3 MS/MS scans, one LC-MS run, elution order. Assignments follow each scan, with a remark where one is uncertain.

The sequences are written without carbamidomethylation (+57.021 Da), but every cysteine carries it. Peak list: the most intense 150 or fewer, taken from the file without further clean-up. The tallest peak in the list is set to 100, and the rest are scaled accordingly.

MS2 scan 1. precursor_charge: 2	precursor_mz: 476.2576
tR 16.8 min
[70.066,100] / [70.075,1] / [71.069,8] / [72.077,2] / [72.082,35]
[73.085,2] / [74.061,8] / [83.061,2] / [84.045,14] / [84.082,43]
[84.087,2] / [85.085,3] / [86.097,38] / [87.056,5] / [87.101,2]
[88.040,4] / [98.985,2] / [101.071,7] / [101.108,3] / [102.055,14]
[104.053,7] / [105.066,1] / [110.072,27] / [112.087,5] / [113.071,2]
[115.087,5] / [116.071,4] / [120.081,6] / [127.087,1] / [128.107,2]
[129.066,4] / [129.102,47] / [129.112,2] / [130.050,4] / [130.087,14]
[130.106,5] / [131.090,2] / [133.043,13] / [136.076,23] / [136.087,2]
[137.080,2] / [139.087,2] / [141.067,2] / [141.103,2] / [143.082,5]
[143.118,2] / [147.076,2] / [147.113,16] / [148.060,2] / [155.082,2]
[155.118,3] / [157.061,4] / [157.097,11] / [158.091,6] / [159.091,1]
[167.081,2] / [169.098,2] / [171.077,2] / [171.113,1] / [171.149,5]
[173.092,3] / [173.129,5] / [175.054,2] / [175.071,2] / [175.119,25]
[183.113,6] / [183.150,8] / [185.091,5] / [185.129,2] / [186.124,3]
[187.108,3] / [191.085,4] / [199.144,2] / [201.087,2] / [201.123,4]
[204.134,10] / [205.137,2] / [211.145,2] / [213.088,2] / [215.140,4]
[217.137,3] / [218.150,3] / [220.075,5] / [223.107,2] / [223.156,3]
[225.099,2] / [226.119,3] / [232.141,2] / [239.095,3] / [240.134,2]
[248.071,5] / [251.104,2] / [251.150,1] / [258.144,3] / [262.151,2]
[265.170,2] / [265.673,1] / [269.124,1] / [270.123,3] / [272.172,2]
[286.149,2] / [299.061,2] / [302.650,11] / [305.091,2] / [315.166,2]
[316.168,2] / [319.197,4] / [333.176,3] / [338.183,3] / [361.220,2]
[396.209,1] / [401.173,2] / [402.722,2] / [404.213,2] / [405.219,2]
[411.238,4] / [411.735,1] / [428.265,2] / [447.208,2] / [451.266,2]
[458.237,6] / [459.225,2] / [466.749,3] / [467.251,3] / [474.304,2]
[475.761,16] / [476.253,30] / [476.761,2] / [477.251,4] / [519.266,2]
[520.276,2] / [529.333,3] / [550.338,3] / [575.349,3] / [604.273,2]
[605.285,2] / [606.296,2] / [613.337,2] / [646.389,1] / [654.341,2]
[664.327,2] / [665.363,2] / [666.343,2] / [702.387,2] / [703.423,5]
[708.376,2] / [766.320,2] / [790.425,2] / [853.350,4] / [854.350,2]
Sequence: no peptide assigned
A peptide near this m/z would explain some peaks: CSGATIVSR (2+, m/z 475.74): y1 at 175.119, b2 at 248.071, y2 at 262.151, b3 at 305.091, y3 at 361.220, y4 at 474.304, y5 at 575.349, y6 at 646.389

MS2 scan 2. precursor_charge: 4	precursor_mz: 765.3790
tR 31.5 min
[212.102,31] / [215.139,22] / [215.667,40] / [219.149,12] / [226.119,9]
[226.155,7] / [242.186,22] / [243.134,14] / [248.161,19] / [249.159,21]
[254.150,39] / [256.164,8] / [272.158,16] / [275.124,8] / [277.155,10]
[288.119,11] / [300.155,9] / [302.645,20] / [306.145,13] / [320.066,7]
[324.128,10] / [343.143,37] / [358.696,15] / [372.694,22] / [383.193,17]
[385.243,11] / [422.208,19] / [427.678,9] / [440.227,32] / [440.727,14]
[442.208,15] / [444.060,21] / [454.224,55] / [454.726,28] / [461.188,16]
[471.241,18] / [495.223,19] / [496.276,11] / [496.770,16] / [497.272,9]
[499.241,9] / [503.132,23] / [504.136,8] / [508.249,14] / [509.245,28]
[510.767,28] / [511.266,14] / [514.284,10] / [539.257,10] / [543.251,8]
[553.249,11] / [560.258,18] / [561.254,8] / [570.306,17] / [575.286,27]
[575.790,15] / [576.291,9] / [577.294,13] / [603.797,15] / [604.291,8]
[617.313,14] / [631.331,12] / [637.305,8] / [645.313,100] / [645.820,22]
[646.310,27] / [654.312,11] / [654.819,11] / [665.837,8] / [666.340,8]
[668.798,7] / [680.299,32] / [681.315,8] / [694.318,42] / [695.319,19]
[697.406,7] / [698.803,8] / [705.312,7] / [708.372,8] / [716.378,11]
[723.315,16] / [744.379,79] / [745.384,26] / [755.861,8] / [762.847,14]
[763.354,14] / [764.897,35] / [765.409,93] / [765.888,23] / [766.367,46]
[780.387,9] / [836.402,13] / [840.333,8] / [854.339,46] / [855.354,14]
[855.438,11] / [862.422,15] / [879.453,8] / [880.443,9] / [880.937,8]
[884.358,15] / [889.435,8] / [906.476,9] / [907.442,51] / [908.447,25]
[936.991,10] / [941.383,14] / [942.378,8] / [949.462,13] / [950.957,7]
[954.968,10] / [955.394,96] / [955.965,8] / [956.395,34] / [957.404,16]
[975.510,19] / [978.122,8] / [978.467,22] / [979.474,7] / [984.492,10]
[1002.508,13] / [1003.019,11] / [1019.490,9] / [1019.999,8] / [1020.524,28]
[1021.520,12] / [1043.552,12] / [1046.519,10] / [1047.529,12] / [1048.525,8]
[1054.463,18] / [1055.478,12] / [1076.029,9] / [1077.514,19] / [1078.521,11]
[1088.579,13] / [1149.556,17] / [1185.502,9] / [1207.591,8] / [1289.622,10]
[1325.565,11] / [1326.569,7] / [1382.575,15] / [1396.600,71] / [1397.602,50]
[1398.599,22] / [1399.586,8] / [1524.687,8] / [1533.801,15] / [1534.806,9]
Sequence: no confident match

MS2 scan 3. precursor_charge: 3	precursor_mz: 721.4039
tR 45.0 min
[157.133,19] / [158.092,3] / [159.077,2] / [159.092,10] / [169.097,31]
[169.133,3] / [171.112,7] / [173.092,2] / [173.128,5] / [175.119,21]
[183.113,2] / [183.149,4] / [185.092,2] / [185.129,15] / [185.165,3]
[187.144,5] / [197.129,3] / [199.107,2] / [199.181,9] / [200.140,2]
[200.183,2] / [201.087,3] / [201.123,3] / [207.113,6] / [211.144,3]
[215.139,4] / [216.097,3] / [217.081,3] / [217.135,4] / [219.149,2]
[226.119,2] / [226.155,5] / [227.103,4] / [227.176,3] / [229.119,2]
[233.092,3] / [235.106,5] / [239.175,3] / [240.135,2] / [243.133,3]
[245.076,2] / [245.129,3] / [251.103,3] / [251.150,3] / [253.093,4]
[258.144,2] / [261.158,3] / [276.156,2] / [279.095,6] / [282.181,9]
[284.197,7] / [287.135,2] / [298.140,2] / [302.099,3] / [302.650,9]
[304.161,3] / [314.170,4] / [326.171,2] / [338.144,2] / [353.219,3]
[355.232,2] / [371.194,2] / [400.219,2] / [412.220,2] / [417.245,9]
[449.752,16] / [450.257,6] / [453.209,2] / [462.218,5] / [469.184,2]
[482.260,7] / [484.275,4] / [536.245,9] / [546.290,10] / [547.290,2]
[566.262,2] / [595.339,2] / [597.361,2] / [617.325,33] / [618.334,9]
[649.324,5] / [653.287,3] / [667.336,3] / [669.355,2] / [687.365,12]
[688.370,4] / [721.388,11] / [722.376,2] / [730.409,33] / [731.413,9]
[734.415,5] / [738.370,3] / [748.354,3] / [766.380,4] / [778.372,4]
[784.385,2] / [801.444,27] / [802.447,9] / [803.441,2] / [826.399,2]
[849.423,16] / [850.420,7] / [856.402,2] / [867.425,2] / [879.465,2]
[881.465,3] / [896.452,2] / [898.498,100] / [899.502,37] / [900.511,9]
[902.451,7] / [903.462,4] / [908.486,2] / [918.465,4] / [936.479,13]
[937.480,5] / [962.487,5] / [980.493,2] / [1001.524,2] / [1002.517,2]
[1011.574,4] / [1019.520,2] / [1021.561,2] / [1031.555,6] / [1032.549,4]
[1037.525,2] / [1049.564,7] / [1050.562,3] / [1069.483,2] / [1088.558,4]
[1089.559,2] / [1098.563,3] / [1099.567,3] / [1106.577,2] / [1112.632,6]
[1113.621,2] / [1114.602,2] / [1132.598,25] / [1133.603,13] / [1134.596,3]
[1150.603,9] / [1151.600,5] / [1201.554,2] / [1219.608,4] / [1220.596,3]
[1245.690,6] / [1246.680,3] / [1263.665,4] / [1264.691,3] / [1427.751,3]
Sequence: not identified

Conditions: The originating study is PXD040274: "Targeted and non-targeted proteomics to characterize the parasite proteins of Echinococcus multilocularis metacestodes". Sampled organism(s): Echinococcus multilocularis. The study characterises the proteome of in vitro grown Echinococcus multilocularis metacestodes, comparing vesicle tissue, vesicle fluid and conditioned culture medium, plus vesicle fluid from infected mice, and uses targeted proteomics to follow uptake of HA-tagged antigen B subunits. The sample: material: metacestode vesicle tissue; method: nanoLC C18, Q Exactive, data-dependent label-free. Proteins were subjected to digestion with trypsin. Fragmentation = HCD.